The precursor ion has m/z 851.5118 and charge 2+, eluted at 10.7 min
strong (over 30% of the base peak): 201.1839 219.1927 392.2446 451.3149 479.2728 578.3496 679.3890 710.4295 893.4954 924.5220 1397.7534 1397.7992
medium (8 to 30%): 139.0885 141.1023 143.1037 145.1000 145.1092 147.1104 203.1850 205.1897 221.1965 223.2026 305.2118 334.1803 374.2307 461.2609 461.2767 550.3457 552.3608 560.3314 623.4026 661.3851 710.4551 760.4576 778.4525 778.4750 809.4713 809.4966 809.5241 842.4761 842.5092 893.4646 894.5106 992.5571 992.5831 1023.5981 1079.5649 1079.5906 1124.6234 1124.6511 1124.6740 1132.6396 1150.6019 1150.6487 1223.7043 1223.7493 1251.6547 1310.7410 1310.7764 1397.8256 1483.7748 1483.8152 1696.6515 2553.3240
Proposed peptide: [+304.2054]-SSVTVDVSATK[+304.2054]
Estimated confidence: high
Chemical formula: C59[13C]14H128N18[15N]2O25
Error: +18.8 ppm
Intensity explained: 48%
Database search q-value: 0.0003
Observed mass: 1701.009 Da
Fragment matches: tag ion (305.2118), b1 (392.2446), y1 (451.3149), b2-H2O (461.2609), b2 (479.2728), a3 (550.3457), y2 (552.3608), b3-H2O (560.3314), b3 (578.3496), y3 (623.4026), b4-H2O (661.3851), b4 (679.3890), y4 (710.4295), b5-H2O (760.4576), b5 (778.4525), y5 (809.4966), prec-H2O++ (842.4761), b6 (893.4954), y6 (924.5220), b7 (992.5571), y7 (1023.5981), b8 (1079.5906), y8 (1124.6511), b9 (1150.6487), y9 (1223.7043), b10 (1251.6547), y10 (1310.7410)

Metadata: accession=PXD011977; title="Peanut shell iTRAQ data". The sample is from Arachis hypogaea. Sample details: run type: fraction series; material: shell; extract: high-pH reversed-phase peptide fraction; itraq channels: mixed treatment conditions. Enzyme used for proteolysis: trypsin. Spectra from TripleTOF 5600.